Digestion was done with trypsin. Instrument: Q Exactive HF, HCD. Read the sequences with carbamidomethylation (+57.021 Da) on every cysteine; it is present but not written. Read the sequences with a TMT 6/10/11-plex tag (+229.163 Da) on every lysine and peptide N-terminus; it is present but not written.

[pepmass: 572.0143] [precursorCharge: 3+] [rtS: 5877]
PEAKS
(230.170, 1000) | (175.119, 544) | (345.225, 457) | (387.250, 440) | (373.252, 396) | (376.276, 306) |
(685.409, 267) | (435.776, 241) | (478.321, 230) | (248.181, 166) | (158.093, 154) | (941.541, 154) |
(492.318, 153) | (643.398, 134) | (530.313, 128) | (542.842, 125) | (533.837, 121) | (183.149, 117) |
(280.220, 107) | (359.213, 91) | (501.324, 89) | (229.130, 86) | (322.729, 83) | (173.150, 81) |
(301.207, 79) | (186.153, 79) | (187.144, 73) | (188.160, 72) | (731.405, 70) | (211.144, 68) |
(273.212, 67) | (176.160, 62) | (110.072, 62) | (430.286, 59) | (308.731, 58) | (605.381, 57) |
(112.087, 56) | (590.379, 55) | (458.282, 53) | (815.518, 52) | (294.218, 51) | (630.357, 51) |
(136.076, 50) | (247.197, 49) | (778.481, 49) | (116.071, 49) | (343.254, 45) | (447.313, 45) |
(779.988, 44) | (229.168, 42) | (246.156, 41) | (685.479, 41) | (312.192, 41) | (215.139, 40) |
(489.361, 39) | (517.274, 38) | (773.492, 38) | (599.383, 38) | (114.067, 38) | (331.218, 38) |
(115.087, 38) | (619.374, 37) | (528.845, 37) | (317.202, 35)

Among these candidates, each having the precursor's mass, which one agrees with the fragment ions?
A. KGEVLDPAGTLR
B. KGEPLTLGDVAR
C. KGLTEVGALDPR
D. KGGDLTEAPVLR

Chosen: B (KGEPLTLGDVAR). Matching b and y ions: 6 for A, 16 for B, 3 for C and 3 for D.

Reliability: high
Fragment matches: y(1) +R at 175.119; y(2) +A at 246.156; y(3) +V at 345.225; y(5) +GD at 517.274; y(6) +L at 630.357; y(7) +T at 731.405; y(9) +PL at 941.541; b(1)²⁺ +K at 294.218; b(2)²⁺ +G at 322.729; b(3) +E at 773.492; b(3)²⁺ at 387.250; b(4)²⁺ +P at 435.776; b(5)²⁺ +L at 492.318; b(6)²⁺ +T at 542.842; b(7)²⁺ +L at 599.383; b(9)²⁺ +GD at 685.409; y(1)-NH3 at 158.093; y(2)-NH3 at 229.130; b(6)-H2O²⁺ at 533.837; b(7)-H2O²⁺ at 590.379; PL-CO internal at 183.149; LT-CO internal at 187.144; PL internal at 211.144; LT internal at 215.139; PLT internal at 312.192; imm. R-NH3 at 112.087; tag ion at 230.170